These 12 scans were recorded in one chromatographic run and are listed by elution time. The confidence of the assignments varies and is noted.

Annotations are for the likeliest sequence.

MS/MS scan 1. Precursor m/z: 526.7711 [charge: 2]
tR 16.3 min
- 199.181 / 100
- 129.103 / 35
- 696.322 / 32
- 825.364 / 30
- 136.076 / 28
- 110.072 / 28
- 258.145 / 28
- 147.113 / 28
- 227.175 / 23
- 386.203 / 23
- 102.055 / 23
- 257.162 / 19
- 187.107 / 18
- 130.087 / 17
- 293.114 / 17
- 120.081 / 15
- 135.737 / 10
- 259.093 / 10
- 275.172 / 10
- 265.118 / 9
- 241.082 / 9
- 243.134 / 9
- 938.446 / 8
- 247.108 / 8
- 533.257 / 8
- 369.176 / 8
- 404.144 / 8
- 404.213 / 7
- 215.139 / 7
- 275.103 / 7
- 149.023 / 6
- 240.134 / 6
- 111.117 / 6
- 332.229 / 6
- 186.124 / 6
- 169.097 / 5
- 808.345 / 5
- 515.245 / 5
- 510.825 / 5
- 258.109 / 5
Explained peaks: 102.055 -> immonium E | 129.103 -> y1-H2O | 130.087 -> y1-NH3 | 136.076 -> immonium Y | 147.113 -> y1 | 199.181 -> a2 | 215.139 -> internal LE-CO | 227.175 -> b2 | 241.082 -> internal EE-H2O | 243.134 -> internal LE | 257.162 -> y2-H2O | 258.109 -> internal EQ | 258.145 -> y2-NH3 | 259.093 -> internal EE | 265.118 -> internal EY-CO | 275.103 -> internal EY-H2O | 275.172 -> y2 | 293.114 -> internal EY | 386.203 -> y3-H2O | 404.213 -> y3 | 515.245 -> y4-H2O | 533.257 -> y4 | 696.322 -> y5 | 825.364 -> y6 | 938.446 -> y7
Rank 1: ILEYEEQK as its M+1 isotope, probability 99%
Protein match: DENN domain-containing protein 2D (Dennd2d, Q91VV4); Protein's organism: Mus musculus; Order taken from the database: none

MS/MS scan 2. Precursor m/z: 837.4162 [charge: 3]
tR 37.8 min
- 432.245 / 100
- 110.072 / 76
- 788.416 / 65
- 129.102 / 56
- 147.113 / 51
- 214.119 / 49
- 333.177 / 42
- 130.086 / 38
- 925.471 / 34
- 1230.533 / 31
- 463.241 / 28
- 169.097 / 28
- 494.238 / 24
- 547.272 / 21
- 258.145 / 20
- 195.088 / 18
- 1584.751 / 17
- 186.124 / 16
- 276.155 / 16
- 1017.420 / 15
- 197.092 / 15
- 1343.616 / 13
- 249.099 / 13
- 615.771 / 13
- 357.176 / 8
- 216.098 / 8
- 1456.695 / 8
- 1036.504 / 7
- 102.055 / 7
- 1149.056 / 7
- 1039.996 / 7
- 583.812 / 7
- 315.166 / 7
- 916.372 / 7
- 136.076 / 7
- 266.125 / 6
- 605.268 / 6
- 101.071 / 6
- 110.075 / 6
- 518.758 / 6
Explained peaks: 101.071 -> immonium Q | 102.055 -> immonium E | 110.072 -> immonium H | 129.102 -> y1-H2O | 130.086 -> y1-NH3 | 147.113 -> y1 | 186.124 -> a2 | 195.088 -> internal HG | 197.092 -> b2-NH3 | 214.119 -> b2 | 216.098 -> internal NT | 258.145 -> y2-H2O | 266.125 -> internal QH | 276.155 -> y2 | 315.166 -> b3 | 333.177 -> y3 | 357.176 -> internal GALD | 432.245 -> y4 | 463.241 -> y9++ | 518.758 -> y10-NH3++ | 547.272 -> y5 | 583.812 -> y11++ | 615.771 -> b11++ | 788.416 -> y8 | 925.471 -> y9 | 1036.504 -> y10-NH3 | 1230.533 -> b11 | 1343.616 -> b12 | 1456.695 -> b13 | 1584.751 -> b14
Rank 1: VNTGTEDRQNDILQHGALDVGEK as its M+1 isotope, probability 99%
Protein match: Alpha-1,3-mannosyl-glycoprotein 4-beta-N-acetylglucosaminyltransferase C (Mgat4c, Q9D306); Protein's organism: Mus musculus; Order taken from the database: V1-N2, G4-D11, G16-L18

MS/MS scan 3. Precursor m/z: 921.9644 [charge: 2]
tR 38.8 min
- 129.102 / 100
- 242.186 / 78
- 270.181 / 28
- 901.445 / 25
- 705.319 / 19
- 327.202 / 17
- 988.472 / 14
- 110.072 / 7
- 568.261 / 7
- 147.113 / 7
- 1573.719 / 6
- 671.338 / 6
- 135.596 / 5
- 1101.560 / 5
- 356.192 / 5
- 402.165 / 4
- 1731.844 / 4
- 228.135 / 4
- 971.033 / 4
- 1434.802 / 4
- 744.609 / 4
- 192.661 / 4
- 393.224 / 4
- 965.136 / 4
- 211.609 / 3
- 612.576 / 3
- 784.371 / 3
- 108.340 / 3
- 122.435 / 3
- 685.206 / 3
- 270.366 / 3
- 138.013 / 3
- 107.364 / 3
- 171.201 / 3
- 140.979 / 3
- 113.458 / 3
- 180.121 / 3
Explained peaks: 110.072 -> immonium H | 129.102 -> a1 | 147.113 -> y1 | 242.186 -> a2 | 270.181 -> b2 | 327.202 -> b3 | 402.165 -> internal GSQE | 568.261 -> y4 | 671.338 -> b6 | 705.319 -> y5 | 901.445 -> y7 | 988.472 -> y8 | 1101.560 -> y9
Rank 1: (+57.02)-VLGSQEALSPVHYEEK, probability 75%

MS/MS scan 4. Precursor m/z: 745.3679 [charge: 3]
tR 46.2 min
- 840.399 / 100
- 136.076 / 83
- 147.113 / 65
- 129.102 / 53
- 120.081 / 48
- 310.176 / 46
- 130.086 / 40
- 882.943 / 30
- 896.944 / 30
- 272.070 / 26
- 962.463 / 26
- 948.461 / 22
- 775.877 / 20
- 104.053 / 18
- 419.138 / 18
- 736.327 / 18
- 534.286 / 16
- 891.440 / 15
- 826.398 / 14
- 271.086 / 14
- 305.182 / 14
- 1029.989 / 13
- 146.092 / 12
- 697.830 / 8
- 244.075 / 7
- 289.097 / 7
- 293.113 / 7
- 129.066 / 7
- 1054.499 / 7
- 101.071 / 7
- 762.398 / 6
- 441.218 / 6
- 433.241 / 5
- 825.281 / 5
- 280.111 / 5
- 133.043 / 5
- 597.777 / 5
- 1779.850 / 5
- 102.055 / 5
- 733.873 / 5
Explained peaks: 101.071 -> immonium Q | 102.055 -> immonium E | 104.053 -> immonium M | 120.081 -> immonium F | 129.102 -> y1-H2O | 130.086 -> y1-NH3 | 136.076 -> immonium Y | 147.113 -> y1 | 310.176 -> y2 | 441.218 -> y3 | 697.830 -> b12++ | 775.877 -> b14++ | 840.399 -> b15++ | 896.944 -> b16++ | 962.463 -> b17++
Rank 1: TRMQNQRSTGSFVGELMYK as its M+1 isotope, probability 90%
Protein match: Electrogenic aspartate/glutamate antiporter SLC25A13, mitochondrial (Slc25a13, Q9QXX4); Protein's organism: Mus musculus; Order taken from the database: T1-F12, V13-G14

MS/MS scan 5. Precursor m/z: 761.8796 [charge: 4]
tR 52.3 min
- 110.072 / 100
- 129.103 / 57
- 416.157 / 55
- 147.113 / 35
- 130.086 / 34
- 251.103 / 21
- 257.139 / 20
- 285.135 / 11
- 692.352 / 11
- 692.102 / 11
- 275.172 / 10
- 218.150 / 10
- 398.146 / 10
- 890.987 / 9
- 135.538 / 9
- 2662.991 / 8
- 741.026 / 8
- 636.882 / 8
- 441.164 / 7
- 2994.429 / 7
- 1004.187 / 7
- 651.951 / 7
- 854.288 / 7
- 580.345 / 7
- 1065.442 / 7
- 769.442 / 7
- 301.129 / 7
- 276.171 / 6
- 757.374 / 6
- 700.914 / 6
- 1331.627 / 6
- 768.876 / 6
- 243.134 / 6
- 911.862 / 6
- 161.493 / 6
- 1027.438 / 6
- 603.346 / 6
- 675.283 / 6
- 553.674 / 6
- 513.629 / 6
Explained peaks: 110.072 -> immonium H | 129.103 -> y1-H2O | 130.086 -> y1-NH3 | 147.113 -> y1 | 218.150 -> y2 | 251.103 -> a2 | 257.139 -> internal HF-CO | 275.172 -> y3 | 276.171 -> internal FK | 285.135 -> internal HF | 301.129 -> internal YH | 398.146 -> b3-H2O | 416.157 -> b3 | 580.345 -> y12++ | 603.346 -> y7 | 636.882 -> y13++ | 692.102 -> y25++++ | 692.352 -> y25++++ M+1 | 700.914 -> y14++ | 757.374 -> prec-NH3++++ | 769.442 -> y15++ | 890.987 -> y17++
Rank 1: DYHFKVDNDENEHQLSLRTVSLGAGAK as its M+1 isotope, probability 90%
Protein match: Nucleophosmin (Npm1, Q61937); Protein's organism: Mus musculus; Order taken from the database: D1-Y2, F4-E10, N11-E12, S16-V20, S21-A24

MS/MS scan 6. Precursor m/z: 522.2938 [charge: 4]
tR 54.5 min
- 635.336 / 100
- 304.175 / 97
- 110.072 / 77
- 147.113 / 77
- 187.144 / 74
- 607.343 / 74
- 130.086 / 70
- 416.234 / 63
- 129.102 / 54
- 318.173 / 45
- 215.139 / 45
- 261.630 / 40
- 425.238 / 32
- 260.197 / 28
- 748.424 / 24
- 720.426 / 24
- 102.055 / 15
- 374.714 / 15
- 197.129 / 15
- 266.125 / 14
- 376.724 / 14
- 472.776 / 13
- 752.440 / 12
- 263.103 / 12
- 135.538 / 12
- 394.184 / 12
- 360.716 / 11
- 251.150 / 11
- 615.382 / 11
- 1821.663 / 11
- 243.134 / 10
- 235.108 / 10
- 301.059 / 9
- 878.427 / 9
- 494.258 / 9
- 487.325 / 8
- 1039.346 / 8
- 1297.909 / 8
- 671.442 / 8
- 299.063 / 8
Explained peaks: 102.055 -> immonium E | 110.072 -> immonium H | 129.102 -> y1-H2O | 130.086 -> y1-NH3 | 147.113 -> y1 | 187.144 -> internal IT-CO | 197.129 -> internal IT-H2O | 215.139 -> internal IT | 243.134 -> internal LE | 251.150 -> internal LH | 260.197 -> y2 | 261.630 -> b5++ | 266.125 -> internal HQ | 318.173 -> b6++ | 374.714 -> b7++ | 376.724 -> y6++ | 394.184 -> internal HQQ | 416.234 -> b8-H2O++ | 425.238 -> b8++ | 472.776 -> b9-H2O++ | 487.325 -> y4 | 607.343 -> a6 | 615.382 -> y5 | 635.336 -> b6 | 720.426 -> a7 | 748.424 -> b7 | 752.440 -> y6
Rank 1: HRNGGLITLEELHQQVLK as its M+1 isotope, probability 99%
Protein match: Vacuolar-sorting protein SNF8 (Snf8, Q9CZ28); Protein's organism: Mus musculus; Order taken from the database: H1-G5, L9-L12, Q15-V16

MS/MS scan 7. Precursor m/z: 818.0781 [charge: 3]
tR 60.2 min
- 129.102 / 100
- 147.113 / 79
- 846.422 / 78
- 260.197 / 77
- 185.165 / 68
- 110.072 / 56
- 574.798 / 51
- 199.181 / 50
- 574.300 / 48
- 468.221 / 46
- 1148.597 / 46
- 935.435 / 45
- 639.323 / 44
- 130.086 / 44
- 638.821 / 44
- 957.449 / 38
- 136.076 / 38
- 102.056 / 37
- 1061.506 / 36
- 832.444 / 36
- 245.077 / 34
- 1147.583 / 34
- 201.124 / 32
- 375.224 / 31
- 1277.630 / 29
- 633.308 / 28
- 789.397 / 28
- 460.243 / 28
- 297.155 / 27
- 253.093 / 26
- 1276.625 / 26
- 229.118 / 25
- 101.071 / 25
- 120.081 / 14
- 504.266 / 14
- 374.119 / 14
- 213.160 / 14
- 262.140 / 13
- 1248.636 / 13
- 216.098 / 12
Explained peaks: 101.071 -> immonium Q | 102.056 -> immonium E | 110.072 -> immonium H | 129.102 -> y1-H2O | 130.086 -> y1-NH3 | 136.076 -> immonium Y | 147.113 -> y1 | 185.165 -> a2 | 201.124 -> internal SL | 213.160 -> b2 | 216.098 -> internal SQ | 229.118 -> internal LD | 245.077 -> internal DE | 260.197 -> y2 | 374.119 -> internal EED | 375.224 -> y3 | 460.243 -> b7++ | 504.266 -> y4 | 574.300 -> b9++ | 574.798 -> b9++ M+1 | 633.308 -> y5 | 638.821 -> b10++ | 639.323 -> b10++ M+1 | 789.397 -> y7 | 832.444 -> b6 | 846.422 -> y8 | 957.449 -> y9-NH3 | 1061.506 -> y10 | 1147.583 -> b9 | 1248.636 -> a10 | 1276.625 -> b10 | 1277.630 -> b10 M+1
Rank 1: IVHRYYSLDELSQGGVEEDLK as its M+2 isotope, probability 99%
Protein match: Serine/threonine-protein phosphatase CPPED1 (Cpped1, Q8BFS6); Protein's organism: Mus musculus; Order taken from the database: I1-V2, H3-Y6, L8-D9, S12-Q13, G15-V16

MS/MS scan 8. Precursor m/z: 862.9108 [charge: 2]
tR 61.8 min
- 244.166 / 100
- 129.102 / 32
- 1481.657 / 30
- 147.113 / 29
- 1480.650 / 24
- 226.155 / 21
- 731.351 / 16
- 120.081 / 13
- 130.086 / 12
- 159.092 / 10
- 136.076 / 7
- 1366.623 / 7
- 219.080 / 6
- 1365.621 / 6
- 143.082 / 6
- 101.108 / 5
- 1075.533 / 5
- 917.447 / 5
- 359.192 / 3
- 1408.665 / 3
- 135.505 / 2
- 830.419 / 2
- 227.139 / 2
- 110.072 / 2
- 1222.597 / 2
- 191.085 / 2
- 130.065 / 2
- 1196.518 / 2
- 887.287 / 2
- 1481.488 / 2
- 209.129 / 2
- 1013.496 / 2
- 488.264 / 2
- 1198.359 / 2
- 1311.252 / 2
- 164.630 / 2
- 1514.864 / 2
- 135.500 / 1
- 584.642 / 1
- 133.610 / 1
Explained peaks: 101.108 -> immonium K | 120.081 -> immonium F | 129.102 -> y1-H2O | 130.086 -> y1-NH3 | 147.113 -> y1 | 159.092 -> immonium W | 191.085 -> a2 | 219.080 -> b2 | 226.155 -> y2-H2O | 227.139 -> y2-NH3 | 244.166 -> y2 | 359.192 -> y3 | 488.264 -> b4 | 731.351 -> b6 | 830.419 -> b7 | 917.447 -> b8 | 1365.621 -> b11 | 1366.623 -> b11 M+1 | 1480.650 -> b12 | 1481.657 -> b12 M+1
Rank 1: SMLRQDVSWFDDPK as its M+1 isotope, probability 99%
Protein match: ATP-dependent translocase ABCB1 (Abcb1a, P21447); Protein's organism: Mus musculus; Order taken from the database: S1-M2, L3-R4, Q5-D6, W9-D11

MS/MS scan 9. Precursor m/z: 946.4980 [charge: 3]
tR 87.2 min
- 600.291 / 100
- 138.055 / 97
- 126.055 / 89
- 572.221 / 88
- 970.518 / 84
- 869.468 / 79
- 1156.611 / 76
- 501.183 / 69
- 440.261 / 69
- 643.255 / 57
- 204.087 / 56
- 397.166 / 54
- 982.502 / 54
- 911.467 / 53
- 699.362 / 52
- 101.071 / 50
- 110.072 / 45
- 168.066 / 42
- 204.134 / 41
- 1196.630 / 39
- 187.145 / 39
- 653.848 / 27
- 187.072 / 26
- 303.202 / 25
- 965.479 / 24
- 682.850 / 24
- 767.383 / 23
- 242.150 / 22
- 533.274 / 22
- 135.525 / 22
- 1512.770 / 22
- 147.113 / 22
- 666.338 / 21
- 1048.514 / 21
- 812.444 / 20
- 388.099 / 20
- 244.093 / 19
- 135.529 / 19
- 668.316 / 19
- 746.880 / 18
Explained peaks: 101.071 -> a1 | 110.072 -> immonium H | 147.113 -> y1 | 187.072 -> internal GE | 204.134 -> y2 | 242.150 -> internal LQ | 244.093 -> internal GEG | 303.202 -> y3 | 397.166 -> internal VC(+57.02)H | 440.261 -> y4 | 533.274 -> b10-H2O++ | 600.291 -> y5 | 653.848 -> b12-H2O++ | 682.850 -> b13-NH3++ | 699.362 -> y6 | 746.880 -> b14-H2O++ | 812.444 -> y7 | 869.468 -> y8 | 911.467 -> b8 | 965.479 -> b9-NH3 | 970.518 -> y9 | 982.502 -> b9 | 1156.611 -> y11 | 1196.630 -> b11 | 1512.770 -> y15
Rank 1: QQNVDRAVATLQGEGLSVTGIVC(+57.02)HVGK as its M+1 isotope, probability 99%
Protein match: Dehydrogenase/reductase SDR family member 4 (Dhrs4, Q99LB2); Protein's organism: Mus musculus; Order taken from the database: Q1-V8, T10-L11, G13-L16, S17-V18

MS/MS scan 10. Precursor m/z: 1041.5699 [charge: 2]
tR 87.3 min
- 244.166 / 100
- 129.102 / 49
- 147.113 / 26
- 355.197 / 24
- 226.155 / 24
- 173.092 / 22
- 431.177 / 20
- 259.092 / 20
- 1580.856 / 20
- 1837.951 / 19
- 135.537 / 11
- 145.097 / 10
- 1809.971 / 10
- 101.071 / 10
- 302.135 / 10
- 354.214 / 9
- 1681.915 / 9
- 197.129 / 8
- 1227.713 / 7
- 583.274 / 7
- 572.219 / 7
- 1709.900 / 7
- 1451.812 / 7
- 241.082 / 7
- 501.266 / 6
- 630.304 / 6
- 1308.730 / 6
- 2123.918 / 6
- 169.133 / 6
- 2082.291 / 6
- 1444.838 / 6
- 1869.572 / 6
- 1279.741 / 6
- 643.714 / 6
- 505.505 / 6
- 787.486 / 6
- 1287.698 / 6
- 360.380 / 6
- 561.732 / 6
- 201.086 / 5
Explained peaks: 101.071 -> immonium Q | 129.102 -> y1-H2O | 145.097 -> a2 | 147.113 -> y1 | 169.133 -> internal PV-CO | 173.092 -> b2 | 197.129 -> internal PV | 201.086 -> internal AE | 226.155 -> y2-H2O | 241.082 -> internal EE-H2O | 244.166 -> y2 | 259.092 -> internal EE | 302.135 -> b3 | 354.214 -> y3-H2O | 355.197 -> y3-NH3 | 431.177 -> b4 | 501.266 -> y4 | 583.274 -> b6-H2O | 630.304 -> y5
Rank 1: TAEEVAALIRSLPVEEQPK as its M+2 isotope, probability 90%
Protein match: Pre-mRNA-processing-splicing factor 8 (Prpf8, Q99PV0); Protein's organism: Mus musculus; Order taken from the database: T1-A2, V5-V14, E16-Q17

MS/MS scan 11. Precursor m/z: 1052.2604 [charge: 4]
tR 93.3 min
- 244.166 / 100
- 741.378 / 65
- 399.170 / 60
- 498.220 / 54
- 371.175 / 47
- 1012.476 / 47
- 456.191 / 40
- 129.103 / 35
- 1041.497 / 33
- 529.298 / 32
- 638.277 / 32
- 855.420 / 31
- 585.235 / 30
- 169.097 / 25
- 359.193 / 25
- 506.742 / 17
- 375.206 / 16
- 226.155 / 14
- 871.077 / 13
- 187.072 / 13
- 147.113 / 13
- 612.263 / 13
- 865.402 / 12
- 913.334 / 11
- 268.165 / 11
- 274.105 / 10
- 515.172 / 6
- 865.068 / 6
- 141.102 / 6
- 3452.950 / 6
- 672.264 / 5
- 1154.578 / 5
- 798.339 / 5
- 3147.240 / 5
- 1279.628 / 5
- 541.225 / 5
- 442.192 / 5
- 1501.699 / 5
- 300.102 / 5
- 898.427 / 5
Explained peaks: 129.103 -> y1-H2O | 147.113 -> y1 | 375.206 -> y3 | 506.742 -> y9++ | 1012.476 -> y9 | 1279.628 -> y12
Rank 1: QSDELALVRQQLSDMRSHVEDGDVAGSPAVPPAEQDPMK as its M+3 isotope, probability 55%

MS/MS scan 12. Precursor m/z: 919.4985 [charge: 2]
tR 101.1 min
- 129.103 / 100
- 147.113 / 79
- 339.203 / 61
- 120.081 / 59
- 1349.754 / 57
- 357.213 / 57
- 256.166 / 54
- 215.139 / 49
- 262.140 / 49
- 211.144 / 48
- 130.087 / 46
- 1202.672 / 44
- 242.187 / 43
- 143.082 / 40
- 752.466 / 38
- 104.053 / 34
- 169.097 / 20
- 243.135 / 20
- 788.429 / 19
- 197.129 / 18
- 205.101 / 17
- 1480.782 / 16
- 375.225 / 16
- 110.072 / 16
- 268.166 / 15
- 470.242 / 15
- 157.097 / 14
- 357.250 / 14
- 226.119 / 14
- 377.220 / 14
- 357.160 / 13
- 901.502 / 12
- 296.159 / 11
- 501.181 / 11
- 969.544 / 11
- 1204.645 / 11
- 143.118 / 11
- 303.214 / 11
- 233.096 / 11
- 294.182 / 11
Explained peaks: 104.053 -> immonium M | 120.081 -> immonium F | 129.103 -> y1-H2O | 130.087 -> y1-NH3 | 143.082 -> b2 | 147.113 -> y1 | 197.129 -> internal LT-H2O | 205.101 -> internal TM-CO | 215.139 -> internal LT | 233.096 -> internal TM | 243.135 -> internal EL | 256.166 -> b3 | 262.140 -> y2 | 339.203 -> b4-H2O | 357.213 -> b4 | 375.225 -> y3 | 470.242 -> b5-H2O | 788.429 -> y6 | 901.502 -> y7 | 1202.672 -> y10 | 1349.754 -> y11 | 1480.782 -> y12
Rank 1: AALTMFSTIIRQELDK as its M+1 isotope, probability 99%
Protein match: Estradiol 17-beta-dehydrogenase 2 (Hsd17b2, P51658); Protein's organism: Mus musculus; Order taken from the database: S7-I9, R11-E13

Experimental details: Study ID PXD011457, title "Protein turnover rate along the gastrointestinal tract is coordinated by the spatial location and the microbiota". Taxonomy: Mus musculus. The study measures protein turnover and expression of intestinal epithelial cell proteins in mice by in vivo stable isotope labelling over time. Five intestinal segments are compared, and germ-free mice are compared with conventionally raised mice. Experimental condition: fraction: SAX fraction pH 3. Protein digestion was performed with trypsin. Fragmentation by HCD.